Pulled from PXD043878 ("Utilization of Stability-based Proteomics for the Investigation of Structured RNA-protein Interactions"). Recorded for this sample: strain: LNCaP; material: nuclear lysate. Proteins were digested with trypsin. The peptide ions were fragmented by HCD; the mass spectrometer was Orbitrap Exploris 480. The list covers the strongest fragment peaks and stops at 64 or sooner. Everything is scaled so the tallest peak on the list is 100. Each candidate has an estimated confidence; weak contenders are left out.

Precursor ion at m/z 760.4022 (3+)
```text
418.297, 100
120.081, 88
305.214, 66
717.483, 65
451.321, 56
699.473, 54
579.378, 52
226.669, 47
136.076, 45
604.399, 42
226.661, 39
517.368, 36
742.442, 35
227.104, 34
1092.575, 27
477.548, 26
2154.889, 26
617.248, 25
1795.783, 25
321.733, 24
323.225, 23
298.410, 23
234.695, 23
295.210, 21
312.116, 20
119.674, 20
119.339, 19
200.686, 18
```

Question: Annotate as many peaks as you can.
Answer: [(451.321, "y(1)"), (579.378, "y(3)"), (742.442, "y(4)"), (418.297, "b(1)"), (517.368, "b(2)"), (604.399, "b(3)"), (717.483, "b(4)"), (1092.575, "b(7)"), (699.473, "b(4)-H2O"), (227.104, "internal PE"), (120.081, "Imm-F"), (136.076, "Imm-Y"), (305.214, "tag ion")]

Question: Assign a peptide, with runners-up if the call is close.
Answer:
* [TMTpro]-IVSLPEC[Methylthio]FNSPYGAK[TMTpro] 0.99